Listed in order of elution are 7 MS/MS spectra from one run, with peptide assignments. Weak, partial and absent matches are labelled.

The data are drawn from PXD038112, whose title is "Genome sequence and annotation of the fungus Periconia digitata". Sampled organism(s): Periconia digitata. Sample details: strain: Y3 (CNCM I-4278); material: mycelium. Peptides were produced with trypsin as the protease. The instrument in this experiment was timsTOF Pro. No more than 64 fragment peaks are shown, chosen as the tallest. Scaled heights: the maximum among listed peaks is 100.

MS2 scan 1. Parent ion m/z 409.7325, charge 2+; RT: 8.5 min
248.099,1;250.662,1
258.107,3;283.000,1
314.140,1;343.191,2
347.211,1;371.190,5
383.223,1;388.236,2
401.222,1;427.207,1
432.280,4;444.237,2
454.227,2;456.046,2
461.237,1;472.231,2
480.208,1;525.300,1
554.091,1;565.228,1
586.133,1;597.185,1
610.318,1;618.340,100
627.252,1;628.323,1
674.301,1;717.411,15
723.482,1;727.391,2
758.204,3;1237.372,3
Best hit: TVGEAITK
ID confidence: 85%
Other possibilities: -
Peaks accounted for: 258.107 -> internal GEA; 371.190 -> internal GEAI; 401.222 -> precursor-NH3++; 432.280 -> y4; 618.340 -> y6; 717.411 -> y7

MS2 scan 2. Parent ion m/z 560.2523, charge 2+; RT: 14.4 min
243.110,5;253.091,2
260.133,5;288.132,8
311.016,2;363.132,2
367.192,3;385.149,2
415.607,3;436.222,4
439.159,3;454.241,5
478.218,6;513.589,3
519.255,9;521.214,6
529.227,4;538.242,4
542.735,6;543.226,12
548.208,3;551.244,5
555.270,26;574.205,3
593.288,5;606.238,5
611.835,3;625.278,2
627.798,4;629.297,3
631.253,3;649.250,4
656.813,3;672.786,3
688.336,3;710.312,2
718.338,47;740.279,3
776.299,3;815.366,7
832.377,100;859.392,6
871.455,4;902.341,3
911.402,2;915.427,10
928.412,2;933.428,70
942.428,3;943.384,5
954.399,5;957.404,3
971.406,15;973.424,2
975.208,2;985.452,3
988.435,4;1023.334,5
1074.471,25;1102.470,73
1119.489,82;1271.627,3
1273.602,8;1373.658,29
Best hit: WTNYTSGYK
ID confidence: 99%
Other possibilities: -
Peaks accounted for: 260.133 -> a2; 288.132 -> b2; 367.192 -> y3; 385.149 -> b3-NH3; 436.222 -> y4-H2O; 538.242 -> y5-NH3; 548.208 -> b4-NH3; 551.244 -> precursor-H2O++; 555.270 -> y5; 649.250 -> b5-NH3; 718.338 -> y6; 815.366 -> y7-NH3; 832.377 -> y7; 915.427 -> y8-H2O; 933.428 -> y8; 973.424 -> b8

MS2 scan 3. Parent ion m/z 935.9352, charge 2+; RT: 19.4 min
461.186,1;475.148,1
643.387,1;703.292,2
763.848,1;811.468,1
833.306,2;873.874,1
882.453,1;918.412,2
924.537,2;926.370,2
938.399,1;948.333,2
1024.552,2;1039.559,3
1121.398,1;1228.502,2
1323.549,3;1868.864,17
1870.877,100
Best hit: AC[+57.0215]DGADIEDLPAPSKPSK
ID confidence: 60%
Other possibilities: -
Peaks accounted for: 475.148 -> b5; 643.387 -> y6; 811.468 -> y8; 924.537 -> y9; 1039.559 -> y10; 1228.502 -> b12; 1870.877 -> precursor

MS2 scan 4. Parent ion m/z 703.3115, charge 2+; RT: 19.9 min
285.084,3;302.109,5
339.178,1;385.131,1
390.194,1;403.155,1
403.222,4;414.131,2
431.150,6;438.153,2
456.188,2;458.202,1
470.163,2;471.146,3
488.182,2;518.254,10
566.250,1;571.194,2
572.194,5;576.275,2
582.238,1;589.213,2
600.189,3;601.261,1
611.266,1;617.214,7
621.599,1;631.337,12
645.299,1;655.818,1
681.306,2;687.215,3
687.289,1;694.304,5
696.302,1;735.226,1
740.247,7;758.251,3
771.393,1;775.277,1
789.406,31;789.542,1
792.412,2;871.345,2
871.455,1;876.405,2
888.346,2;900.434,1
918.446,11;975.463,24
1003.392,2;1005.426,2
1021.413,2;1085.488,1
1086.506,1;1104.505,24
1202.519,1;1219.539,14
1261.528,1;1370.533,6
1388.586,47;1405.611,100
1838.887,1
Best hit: WDEGESALDQAGK
ID confidence: 99%
Other possibilities: -
Peaks accounted for: 302.109 -> b2; 403.155 -> a3; 403.222 -> y4; 431.150 -> b3; 470.163 -> b4-H2O; 488.182 -> b4; 518.254 -> y5; 601.261 -> y12-H2O++; 617.214 -> b5; 631.337 -> y6; 694.304 -> precursor-H2O++; 771.393 -> y8-H2O; 775.277 -> b7; 789.406 -> y8; 900.434 -> y9-H2O; 918.446 -> y9; 975.463 -> y10; 1003.392 -> b9; 1086.506 -> y11-H2O; 1104.505 -> y11; 1202.519 -> y12-NH3; 1219.539 -> y12; 1405.611 -> precursor

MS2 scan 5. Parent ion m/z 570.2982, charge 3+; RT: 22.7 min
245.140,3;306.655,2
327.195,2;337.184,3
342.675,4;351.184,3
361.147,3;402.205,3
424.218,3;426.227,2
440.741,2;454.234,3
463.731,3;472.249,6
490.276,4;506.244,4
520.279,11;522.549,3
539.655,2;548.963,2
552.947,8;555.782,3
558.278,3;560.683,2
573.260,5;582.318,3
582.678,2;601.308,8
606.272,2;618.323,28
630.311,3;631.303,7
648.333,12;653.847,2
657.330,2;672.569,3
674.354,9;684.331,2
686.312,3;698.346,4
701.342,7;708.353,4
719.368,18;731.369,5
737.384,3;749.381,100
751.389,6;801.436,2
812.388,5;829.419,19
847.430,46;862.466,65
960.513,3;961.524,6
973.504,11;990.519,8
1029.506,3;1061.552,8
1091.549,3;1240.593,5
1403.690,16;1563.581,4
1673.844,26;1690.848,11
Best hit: KPYTQTQITQMLEK
ID confidence: 90%
Other possibilities: -
Peaks accounted for: 351.184 -> b6-H2O++; 424.218 -> b7++; 472.249 -> b4-H2O; 520.279 -> y4; 618.323 -> b5; 631.303 -> y5-NH3; 648.333 -> y5; 719.368 -> b6; 731.369 -> y6-H2O; 749.381 -> y6; 829.419 -> b7-H2O; 847.430 -> b7; 862.466 -> y7; 960.513 -> b8; 973.504 -> y8-NH3; 990.519 -> y8; 1061.552 -> b9

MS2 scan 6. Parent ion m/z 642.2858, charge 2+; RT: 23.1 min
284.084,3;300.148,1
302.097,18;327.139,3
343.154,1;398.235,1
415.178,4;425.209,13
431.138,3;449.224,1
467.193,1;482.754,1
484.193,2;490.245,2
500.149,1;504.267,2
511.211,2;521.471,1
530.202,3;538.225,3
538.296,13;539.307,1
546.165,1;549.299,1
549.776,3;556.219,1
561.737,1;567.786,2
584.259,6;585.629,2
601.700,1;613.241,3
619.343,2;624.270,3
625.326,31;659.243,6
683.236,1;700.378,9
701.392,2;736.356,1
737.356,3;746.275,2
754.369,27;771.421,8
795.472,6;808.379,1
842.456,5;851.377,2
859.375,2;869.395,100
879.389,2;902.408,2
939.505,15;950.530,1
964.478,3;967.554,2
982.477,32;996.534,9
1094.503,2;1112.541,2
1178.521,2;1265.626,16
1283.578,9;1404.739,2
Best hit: DGEIDESLYSR
ID confidence: 99%
Other possibilities: -
Peaks accounted for: 284.084 -> b3-H2O; 302.097 -> b3; 415.178 -> b4; 425.209 -> y3; 530.202 -> b5; 538.296 -> y4; 625.326 -> y5; 659.243 -> b6; 736.356 -> y6-H2O; 737.356 -> y6-NH3; 746.275 -> b7; 754.369 -> y6; 851.377 -> y7-H2O; 859.375 -> b8; 869.395 -> y7; 964.478 -> y8-H2O; 982.477 -> y8; 1094.503 -> y9-NH3
Likely interfering peptide: DATGPAAPVDELK [z=2] - 584.259 -> b7; 700.378 -> y6; 771.421 -> y7; 842.456 -> y8; 939.505 -> y9; 996.534 -> y10

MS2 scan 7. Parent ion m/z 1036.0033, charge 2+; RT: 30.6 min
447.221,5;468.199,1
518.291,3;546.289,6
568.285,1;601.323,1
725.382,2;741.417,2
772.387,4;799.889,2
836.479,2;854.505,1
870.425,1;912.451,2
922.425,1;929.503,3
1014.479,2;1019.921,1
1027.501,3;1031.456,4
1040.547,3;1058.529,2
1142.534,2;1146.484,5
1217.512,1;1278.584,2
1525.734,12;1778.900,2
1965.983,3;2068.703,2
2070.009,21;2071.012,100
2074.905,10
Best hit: VEFVAPEPGSEPVELSQEK
ID confidence: 60%
Other possibilities: -
Peaks accounted for: 546.289 -> b5; 772.387 -> b7; 912.451 -> y8-NH3; 929.503 -> y8; 1027.501 -> precursor-NH3++; 1058.529 -> y9; 1142.534 -> b11; 1525.734 -> y14; 2071.012 -> precursor